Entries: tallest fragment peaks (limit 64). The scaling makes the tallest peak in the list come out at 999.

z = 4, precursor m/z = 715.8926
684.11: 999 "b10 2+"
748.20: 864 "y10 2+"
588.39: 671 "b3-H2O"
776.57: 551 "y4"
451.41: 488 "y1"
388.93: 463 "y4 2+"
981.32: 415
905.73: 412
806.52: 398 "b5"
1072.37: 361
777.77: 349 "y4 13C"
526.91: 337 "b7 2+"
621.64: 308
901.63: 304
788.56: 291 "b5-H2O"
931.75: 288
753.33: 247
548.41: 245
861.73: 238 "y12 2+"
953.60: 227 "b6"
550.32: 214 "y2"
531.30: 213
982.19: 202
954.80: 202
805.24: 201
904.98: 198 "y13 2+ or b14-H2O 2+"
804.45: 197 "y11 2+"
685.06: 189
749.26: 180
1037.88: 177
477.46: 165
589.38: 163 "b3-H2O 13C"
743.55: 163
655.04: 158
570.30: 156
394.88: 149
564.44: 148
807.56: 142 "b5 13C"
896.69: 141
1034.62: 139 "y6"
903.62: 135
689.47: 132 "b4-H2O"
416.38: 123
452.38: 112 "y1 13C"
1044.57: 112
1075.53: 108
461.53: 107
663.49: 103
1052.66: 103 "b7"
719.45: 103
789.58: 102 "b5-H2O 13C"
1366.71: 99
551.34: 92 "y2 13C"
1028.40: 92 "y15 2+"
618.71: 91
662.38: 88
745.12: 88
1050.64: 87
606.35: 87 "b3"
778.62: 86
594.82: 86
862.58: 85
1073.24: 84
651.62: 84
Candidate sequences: {"[+304.2054]-DSVTVFVSNLPYSIEEPEVK[+304.2054]": "99%"}
Formula: C116[13C]14H206N28[15N]2O41
Theoretical neutral mass: 2859.5367 Da
Mass error: +1.6 ppm
Share of listed intensity explained: 53%
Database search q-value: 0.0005
Protein: Spliceosome associated factor 3, U4/U6 recycling protein (Sart3, D3ZAS8)
Observed mass: 2859.541 Da

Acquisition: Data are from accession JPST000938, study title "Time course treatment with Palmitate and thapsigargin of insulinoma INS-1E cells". The sample under study is from Rattus rattus. The sample: material: INS-1E insulinoma cells; strain: INS-1E. Enzyme used for proteolysis: trypsin. Measured on LTQ Orbitrap Velos (CID). Expect fragment mass errors of up to 0.5 m/z.